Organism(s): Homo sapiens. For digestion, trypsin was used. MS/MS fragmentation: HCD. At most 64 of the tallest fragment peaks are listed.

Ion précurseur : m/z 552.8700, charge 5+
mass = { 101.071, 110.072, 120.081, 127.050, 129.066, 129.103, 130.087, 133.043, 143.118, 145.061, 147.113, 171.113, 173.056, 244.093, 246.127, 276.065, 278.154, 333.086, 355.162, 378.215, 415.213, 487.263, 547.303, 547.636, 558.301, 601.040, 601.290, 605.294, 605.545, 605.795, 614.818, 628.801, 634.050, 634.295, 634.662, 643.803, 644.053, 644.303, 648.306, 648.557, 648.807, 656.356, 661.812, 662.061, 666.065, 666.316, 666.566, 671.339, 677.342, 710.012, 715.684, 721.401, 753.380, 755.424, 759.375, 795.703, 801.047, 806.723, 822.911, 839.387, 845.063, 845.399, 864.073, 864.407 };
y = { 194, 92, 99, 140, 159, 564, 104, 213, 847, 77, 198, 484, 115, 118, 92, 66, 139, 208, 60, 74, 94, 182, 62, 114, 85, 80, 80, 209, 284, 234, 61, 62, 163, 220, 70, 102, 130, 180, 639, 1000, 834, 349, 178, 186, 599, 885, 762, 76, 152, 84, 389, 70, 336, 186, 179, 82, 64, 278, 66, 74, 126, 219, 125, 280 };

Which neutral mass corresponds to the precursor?
2759.314 Da = 5 × (m/z − 1.00728).

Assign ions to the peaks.
y1 = 147.113 | y2 = 278.154 | y3 = 415.213 | y5 = 656.356 | y6 = 755.424 | y6^2 = 378.215 | y10^2 = 614.818 | y13^2 = 822.911 | y16^3 = 677.342 | y17^3 = 715.684 | y18^3 = 753.380 | y19^3 = 806.723 | y20^3 = 845.063 | y21^3 = 864.073 | b2 = 171.113 | y1-H2O = 129.103 | y1-NH3 = 130.087 | a2 = 143.118 | internal AGD = 244.093 | internal GDC[Carbamidomethyl] = 333.086 | imm Q = 101.071 | imm H = 110.072 | imm C(cam) = 133.043 | y20^3 M+1 = 845.399 | y21^3 M+1 = 864.407

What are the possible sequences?
1. VAGDC[Carbamidomethyl]LDEKQC[Carbamidomethyl]KQC[Carbamidomethyl]ANKVLQHMK (confidence 99%)

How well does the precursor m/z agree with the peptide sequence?
Calculated m/z: 552.8668; error: +5.8 ppm.

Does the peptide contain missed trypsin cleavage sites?
3; cleavage was missed after K9, K12 and K17.

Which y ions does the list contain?
y1, y2, y3, y5, y6, y10, y13, y16, y17, y18, y19, y20 and y21.